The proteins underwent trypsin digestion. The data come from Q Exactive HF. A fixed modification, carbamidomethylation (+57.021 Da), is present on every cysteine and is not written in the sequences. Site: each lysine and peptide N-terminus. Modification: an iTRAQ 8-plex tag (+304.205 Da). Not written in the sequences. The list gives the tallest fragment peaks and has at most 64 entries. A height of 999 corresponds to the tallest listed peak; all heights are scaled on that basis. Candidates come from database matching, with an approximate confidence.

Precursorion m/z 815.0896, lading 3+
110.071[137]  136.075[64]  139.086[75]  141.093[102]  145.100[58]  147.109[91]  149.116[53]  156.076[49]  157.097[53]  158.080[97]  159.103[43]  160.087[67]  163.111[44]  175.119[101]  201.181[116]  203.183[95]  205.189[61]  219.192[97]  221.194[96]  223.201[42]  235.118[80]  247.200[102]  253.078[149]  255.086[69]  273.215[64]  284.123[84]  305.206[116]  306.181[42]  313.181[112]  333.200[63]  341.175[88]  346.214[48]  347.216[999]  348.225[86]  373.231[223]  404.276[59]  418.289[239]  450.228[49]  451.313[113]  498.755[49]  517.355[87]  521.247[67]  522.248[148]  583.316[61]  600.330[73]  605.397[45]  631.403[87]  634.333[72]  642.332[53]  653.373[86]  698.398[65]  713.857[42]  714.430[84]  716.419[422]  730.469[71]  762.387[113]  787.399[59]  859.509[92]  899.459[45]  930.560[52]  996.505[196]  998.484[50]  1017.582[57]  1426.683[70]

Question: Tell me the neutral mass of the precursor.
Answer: (m/z − 1.00728) × 3 = 2442.247 Da.

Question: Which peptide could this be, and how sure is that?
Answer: IVGGVEASPGEFPHQISMQR, 0.99

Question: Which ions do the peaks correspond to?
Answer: 110.071 (imm H), 175.119 (y1), 284.123 (internal-PGE), 418.289 (b1), 450.228 (y7^2+), 498.755 (y8^2+), 517.355 (b2), 521.247 (y4), 631.403 (b4), 634.333 (y5), 713.857 (y12^2+), 730.469 (b5), 762.387 (y6), 859.509 (b6), 899.459 (y7), 930.560 (b7), 996.505 (y8), 1017.582 (b8), 1426.683 (y12)